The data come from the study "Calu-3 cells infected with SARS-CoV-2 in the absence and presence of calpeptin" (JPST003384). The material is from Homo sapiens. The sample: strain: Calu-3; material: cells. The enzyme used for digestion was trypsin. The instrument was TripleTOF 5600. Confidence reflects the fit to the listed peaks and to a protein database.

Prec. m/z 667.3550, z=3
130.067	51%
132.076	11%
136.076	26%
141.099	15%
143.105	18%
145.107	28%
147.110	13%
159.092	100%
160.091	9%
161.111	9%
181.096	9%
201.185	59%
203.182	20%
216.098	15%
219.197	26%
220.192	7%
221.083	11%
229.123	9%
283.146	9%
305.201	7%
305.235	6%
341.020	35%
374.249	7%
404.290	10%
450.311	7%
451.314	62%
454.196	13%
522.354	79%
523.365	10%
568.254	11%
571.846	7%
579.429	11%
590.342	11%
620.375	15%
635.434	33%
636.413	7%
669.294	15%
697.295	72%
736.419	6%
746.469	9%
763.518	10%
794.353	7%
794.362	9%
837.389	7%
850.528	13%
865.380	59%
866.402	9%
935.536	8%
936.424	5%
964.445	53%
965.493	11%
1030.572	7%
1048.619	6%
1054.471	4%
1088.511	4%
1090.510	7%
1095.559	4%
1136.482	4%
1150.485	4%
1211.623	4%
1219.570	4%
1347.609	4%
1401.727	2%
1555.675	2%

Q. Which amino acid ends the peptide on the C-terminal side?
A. Lysine, K.

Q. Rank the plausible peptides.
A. [iTRAQ8plex]-C[Methylthio]NEPAVWSQLAK[iTRAQ8plex]
How sure: 99%

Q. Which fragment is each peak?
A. 451.314 [y1] | 522.354 [y2] | 635.434 [y3] | 850.528 [y5] | 568.254 [b2] | 697.295 [b3] | 794.353 [b4] | 865.380 [b5] | 964.445 [b6] | 746.469 [y4-NH3] | 1219.570 [b8-H2O] | 1347.609 [b9-H2O] | 669.294 [a3] | 837.389 [a5] | 216.098 [internal-SQ] | 159.092 [imm. W]

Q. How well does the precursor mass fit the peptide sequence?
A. Since the calculated m/z is 667.3566, the error works out to -2.4 ppm.